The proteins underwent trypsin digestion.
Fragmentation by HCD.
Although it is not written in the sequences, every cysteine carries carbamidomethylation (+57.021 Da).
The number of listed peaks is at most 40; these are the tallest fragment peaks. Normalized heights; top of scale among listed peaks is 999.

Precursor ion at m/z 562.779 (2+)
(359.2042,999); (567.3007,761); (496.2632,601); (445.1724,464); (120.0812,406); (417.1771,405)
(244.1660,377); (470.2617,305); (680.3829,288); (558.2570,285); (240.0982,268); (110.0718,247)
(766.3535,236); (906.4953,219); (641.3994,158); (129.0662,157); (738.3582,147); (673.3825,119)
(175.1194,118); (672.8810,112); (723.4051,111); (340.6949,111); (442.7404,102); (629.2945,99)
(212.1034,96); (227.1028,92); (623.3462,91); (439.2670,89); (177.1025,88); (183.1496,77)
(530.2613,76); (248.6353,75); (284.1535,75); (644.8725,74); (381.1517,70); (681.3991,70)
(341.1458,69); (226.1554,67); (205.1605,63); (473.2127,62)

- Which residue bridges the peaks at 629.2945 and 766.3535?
  The gap amounts to 137.0590; the matching residue is histidine (H) at residue mass 137.0589.

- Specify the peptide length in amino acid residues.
  The peptide is 10 residues long.

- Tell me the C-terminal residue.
  That is arginine (R).

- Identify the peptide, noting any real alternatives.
  (pyro)-QEGFLAHPSR
Confidence in the match: 99%

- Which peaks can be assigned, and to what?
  [(175.1194, "y1"), (359.2042, "y3"), (496.2632, "y4"), (567.3007, "y5"), (284.1535, "y5²⁺"), (680.3829, "y6"), (340.6949, "y6²⁺"), (442.7404, "y8²⁺"), (445.1724, "b4"), (558.2570, "b5"), (629.2945, "b6"), (766.3535, "b7"), (417.1771, "a4"), (530.2613, "a5"), (738.3582, "a7"), (110.0718, "imm. H"), (120.0812, "imm. F")]

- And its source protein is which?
  ETS translocation variant 1 (ETV1, P50549), residues 279 to 288.

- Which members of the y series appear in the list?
  y1, y3, y4, y5, y6 and y8.

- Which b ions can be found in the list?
  b4, b5, b6 and b7.

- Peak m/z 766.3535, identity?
  The peak at m/z 766.3535 belongs to b7, i.e. the first 7 residues (QEGFLAH), charge 1+.